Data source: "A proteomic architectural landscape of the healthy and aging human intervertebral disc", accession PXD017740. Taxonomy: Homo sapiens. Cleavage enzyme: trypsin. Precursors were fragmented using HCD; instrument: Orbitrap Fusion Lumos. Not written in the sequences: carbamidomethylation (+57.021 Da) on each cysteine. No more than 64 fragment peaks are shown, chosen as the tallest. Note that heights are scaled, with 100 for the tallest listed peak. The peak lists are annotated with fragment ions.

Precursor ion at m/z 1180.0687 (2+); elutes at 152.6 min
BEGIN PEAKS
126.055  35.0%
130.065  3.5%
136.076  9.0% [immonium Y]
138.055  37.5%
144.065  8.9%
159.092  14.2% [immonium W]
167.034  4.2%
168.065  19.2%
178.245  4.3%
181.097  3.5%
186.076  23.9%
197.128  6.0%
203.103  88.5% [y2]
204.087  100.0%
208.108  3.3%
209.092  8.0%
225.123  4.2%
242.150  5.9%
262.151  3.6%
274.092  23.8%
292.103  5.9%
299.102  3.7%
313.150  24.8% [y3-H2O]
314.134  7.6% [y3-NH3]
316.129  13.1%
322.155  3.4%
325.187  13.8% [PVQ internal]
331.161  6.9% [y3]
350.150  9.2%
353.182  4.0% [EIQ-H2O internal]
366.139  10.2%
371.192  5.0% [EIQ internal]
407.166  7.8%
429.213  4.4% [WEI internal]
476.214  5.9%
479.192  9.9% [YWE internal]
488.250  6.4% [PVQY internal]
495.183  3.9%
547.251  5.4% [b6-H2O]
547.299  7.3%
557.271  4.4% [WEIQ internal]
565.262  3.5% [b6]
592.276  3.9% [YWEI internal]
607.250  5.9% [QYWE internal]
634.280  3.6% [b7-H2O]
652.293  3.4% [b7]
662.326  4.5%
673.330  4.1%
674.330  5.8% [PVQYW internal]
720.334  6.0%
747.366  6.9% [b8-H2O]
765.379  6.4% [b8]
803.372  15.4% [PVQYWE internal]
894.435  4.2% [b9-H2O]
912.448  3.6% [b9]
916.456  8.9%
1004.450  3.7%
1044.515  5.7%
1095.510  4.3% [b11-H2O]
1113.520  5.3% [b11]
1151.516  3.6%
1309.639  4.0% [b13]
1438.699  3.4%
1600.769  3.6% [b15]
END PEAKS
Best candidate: ASYSGVSLFSNPVQYWEIQPS
Reliability: probable, 90%
Modifications: none | Molecular formula: C109H155N25O34 | Monoisotopic mass: 2358.1168 Da | Intensity explained: 41% | Cleavages seen: 9 of 20 | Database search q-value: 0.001 | Source protein: Decorin (DCN, P07585) | Taxon: Homo sapiens | Specificity: one end was not made by the enzyme